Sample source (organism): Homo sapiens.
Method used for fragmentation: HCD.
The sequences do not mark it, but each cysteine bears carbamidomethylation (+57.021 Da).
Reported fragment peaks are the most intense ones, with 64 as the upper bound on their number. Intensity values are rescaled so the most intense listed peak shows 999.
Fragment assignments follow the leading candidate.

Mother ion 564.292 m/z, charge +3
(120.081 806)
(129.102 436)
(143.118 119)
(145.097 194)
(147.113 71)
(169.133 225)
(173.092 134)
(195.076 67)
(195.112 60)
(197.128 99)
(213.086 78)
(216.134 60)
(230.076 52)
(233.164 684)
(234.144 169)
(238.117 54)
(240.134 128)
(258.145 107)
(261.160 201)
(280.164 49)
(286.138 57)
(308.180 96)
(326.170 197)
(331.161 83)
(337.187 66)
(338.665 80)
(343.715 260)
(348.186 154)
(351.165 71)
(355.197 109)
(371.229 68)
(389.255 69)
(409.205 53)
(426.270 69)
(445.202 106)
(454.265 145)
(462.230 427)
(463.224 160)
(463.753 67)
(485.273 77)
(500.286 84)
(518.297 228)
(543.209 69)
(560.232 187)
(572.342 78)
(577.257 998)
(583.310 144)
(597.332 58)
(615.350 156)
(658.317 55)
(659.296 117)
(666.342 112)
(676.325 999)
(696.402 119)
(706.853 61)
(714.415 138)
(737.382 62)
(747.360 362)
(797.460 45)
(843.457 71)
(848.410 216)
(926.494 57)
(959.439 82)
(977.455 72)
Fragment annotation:
* 147.113 = y1
* 234.144 = y2
* 348.186 = y3
* 462.230 = y4
* 577.257 = y5
* 676.325 = y6
* 338.665 = y6^2+
* 747.360 = y7
* 848.410 = y8
* 977.455 = y9
* 261.160 = b2
* 389.255 = b3
* 518.297 = b4
* 615.350 = b5
* 308.180 = b5^2+
* 714.415 = b6
* 843.457 = b7
* 129.102 = y1-H2O
* 216.134 = y2-H2O
* 331.161 = y3-NH3
* 445.202 = y4-NH3
* 560.232 = y5-NH3
* 658.317 = y6-H2O
* 659.296 = y6-NH3
* 959.439 = y9-H2O
* 706.853 = y13-H2O^2+
* 500.286 = b4-H2O
* 597.332 = b5-H2O
* 696.402 = b6-H2O
* 926.494 = b8-H2O
* 463.753 = b8-H2O^2+
* 233.164 = a2
* 145.097 = internal TA-CO
* 169.133 = internal PV-CO
* 173.092 = internal TA
* 197.128 = internal PV
* 230.076 = internal DN
* 240.134 = internal KE-H2O
* 258.145 = internal KE
* 286.138 = internal AVD
* 326.170 = internal EPV
* 337.187 = internal KEP-H2O
* 355.197 = internal KEP
* 371.229 = internal LKE
* 454.265 = internal KEPV
* 120.081 = Imm-F
Suggested sequence: FLKEPVETAVDNNSK (prob. 99%)
Modified residues: none
Backbone bonds with an ion: 13 of 14
Protein: Anamorsin (CIAPIN1, Q6FI81)
Organism: Homo sapiens